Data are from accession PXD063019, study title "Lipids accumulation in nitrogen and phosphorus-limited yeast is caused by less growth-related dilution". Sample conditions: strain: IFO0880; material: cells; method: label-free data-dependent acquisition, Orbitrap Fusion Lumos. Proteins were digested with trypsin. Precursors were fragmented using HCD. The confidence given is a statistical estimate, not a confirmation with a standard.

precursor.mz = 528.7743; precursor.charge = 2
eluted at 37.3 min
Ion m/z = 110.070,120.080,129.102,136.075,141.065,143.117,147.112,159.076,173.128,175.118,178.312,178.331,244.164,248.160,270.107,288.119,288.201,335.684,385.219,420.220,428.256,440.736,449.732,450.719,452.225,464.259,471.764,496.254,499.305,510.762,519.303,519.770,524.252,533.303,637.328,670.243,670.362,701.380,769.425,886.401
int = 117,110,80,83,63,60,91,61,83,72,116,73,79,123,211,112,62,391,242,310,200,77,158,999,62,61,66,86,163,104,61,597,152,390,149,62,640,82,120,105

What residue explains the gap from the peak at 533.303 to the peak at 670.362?
Difference 137.059, in line with histidine (H) (residue mass 137.059).

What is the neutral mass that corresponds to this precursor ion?
Computed: 1055.534 Da. Method: (m/z − 1.00728) × 2.

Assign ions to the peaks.
mz,ion
175.118,y1+
420.220,y4+
533.303,y5+
670.362,y6+
335.684,y6++
769.425,y7+
385.219,y7++
159.076,b2+
288.119,b3+
637.328,b6+
440.736,y8-H2O++
141.065,b2-H2O+
270.107,b3-H2O+
519.770,prec-H2O++
110.070,imm. H

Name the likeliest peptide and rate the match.
1) GTEVHLSASR (confidence 99%)

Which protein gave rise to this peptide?
Ribose-5-phosphate isomerase (Rt10032_c04g1907, A0A511KBX2, Rhodotorula toruloides), residues 48 to 57; the same sequence is also encoded elsewhere (other genes: 2).

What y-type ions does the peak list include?
y1, y4, y5, y6 and y7.

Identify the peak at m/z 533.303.
The signal at m/z 533.303 is annotated y5+: the last 5 residues (LSASR), charge 1+.